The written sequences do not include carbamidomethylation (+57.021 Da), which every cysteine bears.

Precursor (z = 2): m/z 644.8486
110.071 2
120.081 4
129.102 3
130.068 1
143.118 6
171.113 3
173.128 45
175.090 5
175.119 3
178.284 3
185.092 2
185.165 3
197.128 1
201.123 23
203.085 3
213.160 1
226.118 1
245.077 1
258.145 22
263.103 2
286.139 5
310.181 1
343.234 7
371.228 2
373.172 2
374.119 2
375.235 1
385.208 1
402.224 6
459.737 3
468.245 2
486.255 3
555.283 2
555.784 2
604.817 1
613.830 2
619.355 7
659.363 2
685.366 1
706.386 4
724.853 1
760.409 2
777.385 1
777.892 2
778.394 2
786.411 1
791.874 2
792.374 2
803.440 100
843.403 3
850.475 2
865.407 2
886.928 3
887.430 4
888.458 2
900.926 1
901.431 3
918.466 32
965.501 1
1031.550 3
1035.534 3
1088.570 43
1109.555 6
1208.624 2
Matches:
1. TVGIDPSPFTVR 0.99
Calculated monoisotopic mass: 1287.6823 Da; Precursor error: +0.3 ppm; Intensity explained: 79%; Bond coverage: 8 of 11; Protein match: Polyphosphoinositide phosphatase (FIG4, Q92562); Protein's organism: Homo sapiens; Residues the ladder does not order: T1-V2, P8-F9, T10-V11
Assignments:
110.071 2 unknown
120.081 4 imm(F)
129.102 3 unknown
130.068 1 unknown
143.118 6 int GI-CO
171.113 3 int GI
173.128 45 a2+
175.090 5 unknown
175.119 3 y1+
178.284 3 unknown
185.092 2 int PS
185.165 3 unknown
197.128 1 unknown
201.123 23 b2+
203.085 3 unknown
213.160 1 unknown
226.118 1 unknown
245.077 1 unknown
258.145 22 b3+
263.103 2 unknown
286.139 5 int GID
310.181 1 unknown
343.234 7 a4+
371.228 2 b4+
373.172 2 unknown
374.119 2 unknown
375.235 1 y3+
385.208 1 int VGID
402.224 6 y7++
459.737 3 y8++
468.245 2 b5-H2O+
486.255 3 b5+
555.283 2 unknown
555.784 2 unknown
604.817 1 unknown
613.830 2 unknown
619.355 7 y5+
659.363 2 unknown
685.366 1 unknown
706.386 4 y6+
724.853 1 unknown
760.409 2 unknown
777.385 1 unknown
777.892 2 unknown
778.394 2 unknown
786.411 1 y7-NH3+
791.874 2 unknown
792.374 2 unknown
803.440 100 y7+
843.403 3 unknown
850.475 2 unknown
865.407 2 unknown
886.928 3 unknown
887.430 4 unknown
888.458 2 unknown
900.926 1 unknown
901.431 3 unknown
918.466 32 y8+
965.501 1 unknown
1031.550 3 y9+
1035.534 3 unknown
1088.570 43 y10+
1109.555 6 unknown
1208.624 2 unknown

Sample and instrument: The sample derives from Homo sapiens. Sample details: strain: U2OS; material: cells; genotype: overexpression of TMEM55B-GFP; extract: GFP immunoprecipitation, gel bands. The peptides come from proteins digested with trypsin. Setup: Orbitrap Fusion Lumos, HCD.